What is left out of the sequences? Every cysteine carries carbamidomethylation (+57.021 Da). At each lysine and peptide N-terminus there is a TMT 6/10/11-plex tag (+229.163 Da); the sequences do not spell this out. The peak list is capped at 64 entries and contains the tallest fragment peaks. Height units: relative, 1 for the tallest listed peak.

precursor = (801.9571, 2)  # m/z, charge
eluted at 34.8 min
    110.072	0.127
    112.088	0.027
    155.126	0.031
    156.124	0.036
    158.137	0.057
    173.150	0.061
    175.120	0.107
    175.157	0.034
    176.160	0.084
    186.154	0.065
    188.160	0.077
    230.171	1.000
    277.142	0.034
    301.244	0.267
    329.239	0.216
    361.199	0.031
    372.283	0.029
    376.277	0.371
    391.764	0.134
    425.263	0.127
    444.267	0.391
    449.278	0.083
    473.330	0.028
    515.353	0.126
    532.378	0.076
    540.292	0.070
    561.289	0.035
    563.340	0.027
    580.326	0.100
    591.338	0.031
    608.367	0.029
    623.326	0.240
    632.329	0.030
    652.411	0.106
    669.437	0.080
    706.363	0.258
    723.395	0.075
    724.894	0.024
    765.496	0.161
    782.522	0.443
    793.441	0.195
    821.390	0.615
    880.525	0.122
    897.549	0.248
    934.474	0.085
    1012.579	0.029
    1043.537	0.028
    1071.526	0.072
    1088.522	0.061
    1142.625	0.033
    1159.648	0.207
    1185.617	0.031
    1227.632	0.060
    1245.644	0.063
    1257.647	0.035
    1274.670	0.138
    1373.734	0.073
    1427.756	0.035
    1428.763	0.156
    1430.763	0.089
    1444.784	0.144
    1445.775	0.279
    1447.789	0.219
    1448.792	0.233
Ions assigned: 376.277: y1 +K | 532.378: y2 +R | 669.437: y3 +H | 782.522: y4 +I | 391.764: y4++ | 897.549: y5 +D | 449.278: y5++ | 1012.579: y6 +D | 1159.648: y7 +F | 580.326: y7++ | 1274.670: y8 +D | 329.239: b1 +V | 444.267: b2 +D | 591.338: b3 +F | 706.363: b4 +D | 821.390: b5 +D | 934.474: b6 +I | 1071.526: b7 +H | 1227.632: b8 +R | 515.353: y2-NH3 | 652.411: y3-NH3 | 765.496: y4-NH3 | 880.525: y5-NH3 | 1142.625: y7-NH3 | 1257.647: y8-NH3 | 301.244: a1 | 563.340: a3 | 1043.537: a7 | 793.441: parent-NH3++ | 110.072: immonium H | 112.088: immonium R-NH3 | 230.171: whole tag
Potential peptides: {"VDFDDIHRK": 0.99}
Formula: C66[13C]8H117N17[15N]2O20 | Precursor mass error: +4.1 ppm | Explained intensity: 69% | Bond coverage: 8 of 8 | Neutral mass: 1601.900 Da

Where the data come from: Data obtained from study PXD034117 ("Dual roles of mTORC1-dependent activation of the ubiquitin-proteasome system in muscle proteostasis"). The sample was prepared from Mus musculus. The sample: material: skeletal muscle. The protease used was trypsin. Source instrument: Q Exactive HF.